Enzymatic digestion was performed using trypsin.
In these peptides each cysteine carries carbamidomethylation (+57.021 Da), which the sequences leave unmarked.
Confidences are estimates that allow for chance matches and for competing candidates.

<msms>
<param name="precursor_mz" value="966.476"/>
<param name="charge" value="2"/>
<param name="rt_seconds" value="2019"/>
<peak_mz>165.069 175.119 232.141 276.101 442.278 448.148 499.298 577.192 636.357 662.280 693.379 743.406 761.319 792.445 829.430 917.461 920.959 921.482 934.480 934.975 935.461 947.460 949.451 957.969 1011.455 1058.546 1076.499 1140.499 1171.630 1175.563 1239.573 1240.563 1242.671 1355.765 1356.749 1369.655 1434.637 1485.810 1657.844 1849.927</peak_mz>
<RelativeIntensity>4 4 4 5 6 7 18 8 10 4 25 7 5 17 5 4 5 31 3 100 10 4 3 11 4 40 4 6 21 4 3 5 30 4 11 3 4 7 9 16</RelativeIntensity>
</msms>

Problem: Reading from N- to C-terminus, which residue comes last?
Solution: R = arginine.

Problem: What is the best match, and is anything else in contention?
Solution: M(ox)QGDEIALHEVGHGPLGR - high

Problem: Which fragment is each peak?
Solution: [(175.119, "y1"), (232.141, "y2"), (276.101, "b2"), (442.278, "y4"), (448.148, "b4"), (499.298, "y5"), (577.192, "b5"), (636.357, "y6"), (693.379, "y7"), (761.319, "b7"), (792.445, "y8"), (921.482, "y9"), (934.480, "precursor-CH4SO^2"), (947.460, "b9-CH4SO"), (957.969, "precursor-NH3^2"), (1011.455, "b9"), (1058.546, "y10"), (1076.499, "b10-CH4SO"), (1140.499, "b10"), (1171.630, "y11"), (1175.563, "b11-CH4SO"), (1239.573, "b11"), (1242.671, "y12"), (1355.765, "y13"), (1369.655, "b13-CH4SO")]

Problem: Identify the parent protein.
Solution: Alkaline phosphatase (SMACR_01952, A0A8S8ZLL2), residues 215 to 232.